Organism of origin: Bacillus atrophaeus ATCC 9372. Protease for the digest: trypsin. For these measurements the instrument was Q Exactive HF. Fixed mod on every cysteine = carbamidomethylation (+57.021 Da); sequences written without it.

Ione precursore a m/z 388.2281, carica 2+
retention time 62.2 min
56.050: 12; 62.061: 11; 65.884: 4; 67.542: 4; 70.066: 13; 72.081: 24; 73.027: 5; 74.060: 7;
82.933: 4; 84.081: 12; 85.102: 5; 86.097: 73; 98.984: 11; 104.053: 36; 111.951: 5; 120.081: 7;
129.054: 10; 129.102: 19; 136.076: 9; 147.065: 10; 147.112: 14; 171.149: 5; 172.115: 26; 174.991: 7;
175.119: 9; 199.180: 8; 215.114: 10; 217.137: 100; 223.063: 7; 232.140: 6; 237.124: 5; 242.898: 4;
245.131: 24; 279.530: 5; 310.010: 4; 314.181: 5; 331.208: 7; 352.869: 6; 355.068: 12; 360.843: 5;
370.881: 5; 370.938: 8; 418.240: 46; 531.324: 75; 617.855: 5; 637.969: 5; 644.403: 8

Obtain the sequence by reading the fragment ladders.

The precursor at m/z 388.2281 with charge 2+ has a neutral mass of 774.442 Da.

y series, C-terminal residue first, counted from water plus a proton (19.018):
y1 175.119: +156.101 = R
y2 232.140: +57.021 = G
y3 331.208: +99.068 = V
y4 418.240: +87.032 = S
y5 531.324: +113.084 = L/I
y6 644.403: +113.079 = L/I
How far from the last y ion to MH+? 131.05 = M

The spectrum matches MLISVGR, whose calculated mass is 774.442 Da. Telling L from I takes more than these masses.

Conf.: 99%
Ion assignments:
- 217.137: a2+
- 531.324: y5+
- 86.097: imm. L/I
- 418.240: y4+
- 104.053: imm. M
- 72.081: imm. V
- 245.131: b2+
- 215.114: y2-NH3+
- 175.119: y1+
- 644.403: y6+
- 331.208: y3+
- 232.140: y2+
- 314.181: y3-NH3+